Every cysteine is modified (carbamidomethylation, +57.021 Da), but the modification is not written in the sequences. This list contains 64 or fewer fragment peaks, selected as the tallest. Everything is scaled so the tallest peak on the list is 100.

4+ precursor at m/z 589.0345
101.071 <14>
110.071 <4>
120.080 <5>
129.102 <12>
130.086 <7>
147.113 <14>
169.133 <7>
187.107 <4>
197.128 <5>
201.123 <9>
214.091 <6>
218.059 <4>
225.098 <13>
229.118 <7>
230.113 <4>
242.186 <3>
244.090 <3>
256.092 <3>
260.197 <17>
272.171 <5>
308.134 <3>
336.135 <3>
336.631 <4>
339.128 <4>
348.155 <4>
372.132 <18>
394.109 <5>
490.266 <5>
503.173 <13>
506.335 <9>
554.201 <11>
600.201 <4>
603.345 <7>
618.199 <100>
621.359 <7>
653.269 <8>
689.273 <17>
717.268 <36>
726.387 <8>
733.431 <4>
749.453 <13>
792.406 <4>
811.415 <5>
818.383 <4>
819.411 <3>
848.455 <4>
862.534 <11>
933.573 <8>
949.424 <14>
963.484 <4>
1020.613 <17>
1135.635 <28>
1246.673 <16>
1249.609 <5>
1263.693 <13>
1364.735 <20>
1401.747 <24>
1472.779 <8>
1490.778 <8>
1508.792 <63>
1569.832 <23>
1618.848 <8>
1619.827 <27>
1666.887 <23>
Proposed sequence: SHM[Oxidation]MDVQGSTQDSAIKDFVLK
Match confidence: 95%
Other contenders: none in contention
PTMs: oxidation on M3
Chemical formula: C99H161N27O35S2
Calculated mass: 2352.1090 Da
Error: -0.0 ppm
Cleavages seen: 18 of 20
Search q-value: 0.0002
Neutral mass: 2352.109 Da
Residues the ladder does not order: S1-H2, F18-V19
Peak identities:
101.071 Q immonium
110.071 H immonium
120.080 F immonium
129.102 y1-H2O
130.086 y1-NH3
147.113 y1
225.098 b2
230.113 int(TQ)
242.186 y2-H2O
244.090 int(QD)
260.197 y2
308.134 b3-CH4SO
372.132 b3
394.109 int(M[Oxidation]MD)
490.266 int(KDFV)
503.173 b4
506.335 y4
554.201 b5-CH4SO
603.345 y5-H2O
618.199 b5
621.359 y5
653.269 b6-CH4SO
689.273 a6
717.268 b6
726.387 y13 2+
749.453 y6
862.534 y7
933.573 y8
1020.613 y9
1135.635 y10
1246.673 y11-NH3
1263.693 y11
1364.735 y12
1490.778 y14-H2O
1508.792 y14
1618.848 y15-H2O
1619.827 y15-NH3

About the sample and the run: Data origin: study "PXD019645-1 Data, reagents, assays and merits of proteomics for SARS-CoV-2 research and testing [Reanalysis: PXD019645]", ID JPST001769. Peptides were generated by digestion with trypsin. Acquisition was done on Orbitrap Fusion Lumos.